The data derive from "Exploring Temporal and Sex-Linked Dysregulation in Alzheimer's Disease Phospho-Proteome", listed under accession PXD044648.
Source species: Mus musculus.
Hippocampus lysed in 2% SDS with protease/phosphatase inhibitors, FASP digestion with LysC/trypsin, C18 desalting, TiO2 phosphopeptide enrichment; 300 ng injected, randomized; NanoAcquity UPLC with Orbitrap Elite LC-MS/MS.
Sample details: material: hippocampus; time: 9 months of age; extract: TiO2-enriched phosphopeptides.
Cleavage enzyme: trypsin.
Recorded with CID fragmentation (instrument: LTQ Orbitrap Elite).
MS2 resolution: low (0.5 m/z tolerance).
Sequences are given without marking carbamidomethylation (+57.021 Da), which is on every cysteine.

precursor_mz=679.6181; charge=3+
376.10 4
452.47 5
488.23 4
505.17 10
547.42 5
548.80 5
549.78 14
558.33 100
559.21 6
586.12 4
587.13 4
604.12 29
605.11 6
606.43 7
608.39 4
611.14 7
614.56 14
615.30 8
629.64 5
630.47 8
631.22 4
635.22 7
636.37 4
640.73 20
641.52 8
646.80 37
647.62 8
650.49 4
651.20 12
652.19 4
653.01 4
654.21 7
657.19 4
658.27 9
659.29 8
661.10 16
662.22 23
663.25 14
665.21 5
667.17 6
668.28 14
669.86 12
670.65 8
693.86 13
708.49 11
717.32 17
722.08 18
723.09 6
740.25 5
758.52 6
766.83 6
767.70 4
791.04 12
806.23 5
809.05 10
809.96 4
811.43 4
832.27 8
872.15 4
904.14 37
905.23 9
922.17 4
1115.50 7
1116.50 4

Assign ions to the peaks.
376.10 is y3; 505.17 is y4; 558.33 is y10²⁺; 604.12 is y5; 605.11 is y5 iso1; 614.56 is y11²⁺; 646.80 is precursor-H3PO4³⁺; 651.20 is b5; 652.19 is b5 iso1; 658.27 is y12²⁺; 661.10 is b12²⁺; 668.28 is b13-H3PO4²⁺; 693.86 is y13²⁺; 708.49 is b13-H2O²⁺; 717.32 is y6; 722.08 is b6; 723.09 is b6 iso1; 766.83 is b14²⁺; 791.04 is b7-H2O; 809.05 is b7; 809.96 is b7 iso1; 832.27 is y7; 904.14 is b8-H2O; 922.17 is b8; 1115.50 is y10; 1116.50 is y10 iso1

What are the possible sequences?
1. [-17.0265]-QNS[+79.9663]EEASLPGEDIVEDNK, 99%

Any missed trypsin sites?
The peptide contains none.

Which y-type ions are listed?
y3, y4, y5, y6, y7, y10, y11, y12 and y13.

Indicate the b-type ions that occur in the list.
b5, b6, b7, b8, b12 and b14.

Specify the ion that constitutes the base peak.
mz=558.33; ion=y10²⁺; description=the last 10 residues (PGEDIVEDNK), charge 2+